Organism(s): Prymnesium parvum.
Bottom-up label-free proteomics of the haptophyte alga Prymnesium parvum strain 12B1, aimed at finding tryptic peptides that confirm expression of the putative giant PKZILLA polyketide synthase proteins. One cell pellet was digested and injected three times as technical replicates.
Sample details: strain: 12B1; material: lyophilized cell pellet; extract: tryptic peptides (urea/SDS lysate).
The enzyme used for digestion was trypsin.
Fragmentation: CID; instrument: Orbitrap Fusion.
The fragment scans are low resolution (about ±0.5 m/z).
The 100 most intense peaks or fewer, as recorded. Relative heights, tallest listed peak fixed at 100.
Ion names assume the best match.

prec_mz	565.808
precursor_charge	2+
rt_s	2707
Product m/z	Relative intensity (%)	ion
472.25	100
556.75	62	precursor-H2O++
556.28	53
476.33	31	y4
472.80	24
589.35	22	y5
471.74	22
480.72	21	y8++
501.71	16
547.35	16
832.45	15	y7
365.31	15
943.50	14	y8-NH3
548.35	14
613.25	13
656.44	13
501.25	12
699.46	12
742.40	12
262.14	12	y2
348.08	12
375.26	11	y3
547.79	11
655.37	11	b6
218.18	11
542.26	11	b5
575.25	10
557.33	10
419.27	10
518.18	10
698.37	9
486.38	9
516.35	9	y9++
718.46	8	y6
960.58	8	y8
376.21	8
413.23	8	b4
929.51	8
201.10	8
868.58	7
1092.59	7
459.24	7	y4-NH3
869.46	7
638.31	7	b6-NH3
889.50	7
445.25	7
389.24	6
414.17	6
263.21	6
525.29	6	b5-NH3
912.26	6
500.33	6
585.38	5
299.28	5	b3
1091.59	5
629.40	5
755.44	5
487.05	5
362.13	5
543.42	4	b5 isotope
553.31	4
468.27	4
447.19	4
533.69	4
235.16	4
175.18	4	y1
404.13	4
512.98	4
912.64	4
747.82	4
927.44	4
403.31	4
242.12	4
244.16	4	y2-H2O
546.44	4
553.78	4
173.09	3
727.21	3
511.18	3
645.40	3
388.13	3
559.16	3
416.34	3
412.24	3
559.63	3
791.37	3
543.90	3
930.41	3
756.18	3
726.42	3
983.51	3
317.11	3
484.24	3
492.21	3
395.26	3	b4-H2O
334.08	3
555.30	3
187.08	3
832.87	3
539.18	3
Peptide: VAQNEITLSR 99%
Mods: none
Chemical formula: C47H83N15O17
Bonds covered: 9 of 9
Taxon: Prymnesium parvum
Measured neutral mass: 1129.601 Da
Order not fixed by the main ion series: none